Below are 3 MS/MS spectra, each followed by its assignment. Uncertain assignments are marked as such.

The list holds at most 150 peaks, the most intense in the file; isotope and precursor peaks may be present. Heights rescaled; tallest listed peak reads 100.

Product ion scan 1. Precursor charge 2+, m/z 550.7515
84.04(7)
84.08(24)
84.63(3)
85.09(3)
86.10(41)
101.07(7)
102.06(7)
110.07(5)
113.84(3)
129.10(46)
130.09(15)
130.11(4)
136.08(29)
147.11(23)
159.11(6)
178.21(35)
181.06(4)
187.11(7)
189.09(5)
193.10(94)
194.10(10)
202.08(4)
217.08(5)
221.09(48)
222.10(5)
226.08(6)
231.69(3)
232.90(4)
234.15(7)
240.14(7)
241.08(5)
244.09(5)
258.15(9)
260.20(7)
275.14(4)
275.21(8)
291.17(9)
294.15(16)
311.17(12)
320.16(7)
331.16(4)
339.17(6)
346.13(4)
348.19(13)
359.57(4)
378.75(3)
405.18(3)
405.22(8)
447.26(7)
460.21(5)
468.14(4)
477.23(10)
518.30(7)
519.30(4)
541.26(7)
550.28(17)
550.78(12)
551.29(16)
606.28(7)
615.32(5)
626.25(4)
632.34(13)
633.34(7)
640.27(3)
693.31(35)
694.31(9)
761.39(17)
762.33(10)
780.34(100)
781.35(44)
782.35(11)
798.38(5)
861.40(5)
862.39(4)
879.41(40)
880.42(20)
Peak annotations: no ion series assigned
Putative IDs: unassigned

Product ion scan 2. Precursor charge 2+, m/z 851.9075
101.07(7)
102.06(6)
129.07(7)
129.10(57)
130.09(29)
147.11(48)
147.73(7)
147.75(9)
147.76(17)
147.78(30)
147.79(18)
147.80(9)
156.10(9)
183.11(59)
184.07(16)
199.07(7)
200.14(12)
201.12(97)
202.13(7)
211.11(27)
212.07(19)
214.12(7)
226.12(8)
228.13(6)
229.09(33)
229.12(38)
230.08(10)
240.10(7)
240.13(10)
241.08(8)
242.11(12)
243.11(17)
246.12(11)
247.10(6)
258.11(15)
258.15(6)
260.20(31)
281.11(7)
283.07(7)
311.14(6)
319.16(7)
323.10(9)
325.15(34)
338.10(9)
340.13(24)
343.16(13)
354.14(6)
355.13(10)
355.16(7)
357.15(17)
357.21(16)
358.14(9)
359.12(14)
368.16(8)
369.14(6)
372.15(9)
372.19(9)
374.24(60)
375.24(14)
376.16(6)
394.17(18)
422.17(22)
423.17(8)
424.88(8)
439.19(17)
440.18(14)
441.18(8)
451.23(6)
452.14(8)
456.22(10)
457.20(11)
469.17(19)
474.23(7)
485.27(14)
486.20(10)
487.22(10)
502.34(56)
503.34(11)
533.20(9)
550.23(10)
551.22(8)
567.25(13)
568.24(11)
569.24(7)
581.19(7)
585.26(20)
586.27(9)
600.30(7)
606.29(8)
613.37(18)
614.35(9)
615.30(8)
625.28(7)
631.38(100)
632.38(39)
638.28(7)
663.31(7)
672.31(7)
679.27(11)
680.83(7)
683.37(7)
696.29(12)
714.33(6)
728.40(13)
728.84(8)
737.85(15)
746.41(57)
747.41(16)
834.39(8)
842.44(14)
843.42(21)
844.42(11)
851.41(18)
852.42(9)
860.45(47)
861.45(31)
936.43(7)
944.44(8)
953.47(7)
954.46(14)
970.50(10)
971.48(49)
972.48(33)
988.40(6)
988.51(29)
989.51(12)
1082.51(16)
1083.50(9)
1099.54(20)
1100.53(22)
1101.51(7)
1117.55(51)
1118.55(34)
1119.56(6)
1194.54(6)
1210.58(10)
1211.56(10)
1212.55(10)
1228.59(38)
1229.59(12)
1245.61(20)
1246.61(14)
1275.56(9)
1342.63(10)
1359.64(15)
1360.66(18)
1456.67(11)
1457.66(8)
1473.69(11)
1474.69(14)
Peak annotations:
147.11  y1
260.20  y2
374.24  y3
502.34  y4
631.38  y5
746.41  y6
860.45  y7
988.51  y8
1117.55  y9
1245.61  y10
1359.64  y11
1473.69  y12
229.12  b2
343.16  b3
457.20  b4
585.26  b5
129.10  y1-18
130.09  y1-17
357.21  y3-17
613.37  y5-18
614.35  y5-17
728.40  y6-18
842.44  y7-18
843.42  y7-17
970.50  y8-18
971.48  y8-17
1099.54  y9-18
1228.59  y10-17
1342.63  y11-17
1456.67  y12-17
728.84  y12-17^2
211.11  b2-18
325.15  b3-18
439.19  b4-18
440.18  b4-17
567.25  b5-18
568.24  b5-17
696.29  b6-18
102.06  a1
201.12  a2
851.41  parent^2
200.14  NL-28 internal
214.12  VN internal
228.13  NL internal
229.09  NN internal
230.08  NN(+0.98) internal
240.10  QE-18 internal
240.13  EK-18 internal
243.11  NQ internal
258.11  QE internal
258.15  EK internal
354.14  NQE-18 internal
357.15  NNQ internal
358.14  QNN(+0.98) internal
359.12  NN(+0.98)E internal
372.15  NQE internal
372.19  EKN internal
456.22  VNNQ internal
485.27  EKNL internal
486.20  NNQE internal
487.22  NN(+0.98)EK internal
101.07  immonium Q
202.13  a2 iso1
375.24  y3 iso1
441.18  b4-17 iso1
503.34  y4 iso1
569.24  b5-17 iso1
586.27  b5 iso1
632.38  y5 iso1
747.41  y6 iso1
844.42  y7-17 iso1
861.45  y7 iso1
972.48  y8-17 iso1
989.51  y8 iso1
1100.53  y9-18 iso1
1118.55  y9 iso1
1119.56  y9 iso2
1229.59  y10-17 iso1
1246.61  y10 iso1
1360.66  y11 iso1
1457.66  y12-17 iso1
1474.69  y12 iso1
Putative IDs:
1. EVNNQEQNN(+0.98)EKNLK selected as M+1 (0.98)

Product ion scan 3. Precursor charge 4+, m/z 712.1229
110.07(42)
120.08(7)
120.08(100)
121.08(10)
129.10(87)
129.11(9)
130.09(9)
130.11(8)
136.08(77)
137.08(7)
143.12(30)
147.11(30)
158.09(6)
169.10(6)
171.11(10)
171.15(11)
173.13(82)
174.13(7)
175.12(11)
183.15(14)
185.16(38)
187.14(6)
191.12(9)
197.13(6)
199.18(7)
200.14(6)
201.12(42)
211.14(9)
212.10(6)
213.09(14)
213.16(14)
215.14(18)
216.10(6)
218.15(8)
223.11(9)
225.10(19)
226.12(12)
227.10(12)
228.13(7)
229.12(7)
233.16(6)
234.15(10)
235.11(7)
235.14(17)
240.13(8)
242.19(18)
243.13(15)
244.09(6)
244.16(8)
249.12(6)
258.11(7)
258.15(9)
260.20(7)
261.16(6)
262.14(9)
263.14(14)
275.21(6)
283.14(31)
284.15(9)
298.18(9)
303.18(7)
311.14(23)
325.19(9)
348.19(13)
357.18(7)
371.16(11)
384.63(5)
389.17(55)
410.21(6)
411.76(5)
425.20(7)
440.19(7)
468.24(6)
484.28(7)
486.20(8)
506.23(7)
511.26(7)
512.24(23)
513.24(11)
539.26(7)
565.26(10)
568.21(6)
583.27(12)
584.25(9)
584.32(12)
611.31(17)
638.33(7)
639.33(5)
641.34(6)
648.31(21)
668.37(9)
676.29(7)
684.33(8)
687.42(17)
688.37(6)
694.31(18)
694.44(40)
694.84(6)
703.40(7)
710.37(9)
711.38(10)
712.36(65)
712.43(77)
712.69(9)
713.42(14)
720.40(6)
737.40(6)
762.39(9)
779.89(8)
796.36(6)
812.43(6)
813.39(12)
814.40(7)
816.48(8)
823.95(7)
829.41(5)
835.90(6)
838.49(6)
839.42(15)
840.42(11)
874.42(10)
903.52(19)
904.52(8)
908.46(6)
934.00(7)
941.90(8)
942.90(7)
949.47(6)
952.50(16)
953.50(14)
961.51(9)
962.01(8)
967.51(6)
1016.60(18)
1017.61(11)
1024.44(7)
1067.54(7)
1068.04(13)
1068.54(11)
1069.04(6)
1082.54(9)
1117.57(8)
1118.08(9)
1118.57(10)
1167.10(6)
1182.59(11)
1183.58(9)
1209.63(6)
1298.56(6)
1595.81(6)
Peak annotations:
147.11  y1
262.14  y2
425.20  y3
512.24  y4
611.31  y5
710.37  y6
839.42  y7
952.50  y8
1182.59  y10
1595.81  y14
1067.54  y19^2
201.12  b2
348.19  b3
1209.63  b22^2
129.10  y1-18
130.09  y1-17
468.24  y8-17^2
173.13  a2
711.38  parent^4
410.21  FYV internal
440.19  TNSH internal
110.07  immonium H
120.08  immonium F
136.08  immonium Y
121.08  immonium F iso1
130.11  y1-18 iso1
137.08  immonium Y iso1
174.13  a2 iso1
513.24  y4 iso1
840.42  y7 iso1
953.50  y8 iso1
1068.04  y19^2 iso1
1068.54  y19^2 iso2
1069.04  y19^2 iso3
1183.58  y10 iso1
Putative IDs:
1. SLFYVVTNSHVVDKATELEVVSYDK selected as M+3 (0.75)
2. SLFYVVTN(+0.98)SHVVDKATELEVVSYDK selected as M+2 (0.15)
The extra dalton could be deamidation or an isotope peak.

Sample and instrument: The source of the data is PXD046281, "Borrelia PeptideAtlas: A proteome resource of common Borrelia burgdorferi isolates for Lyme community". The sample was prepared from Borreliella burgdorferi.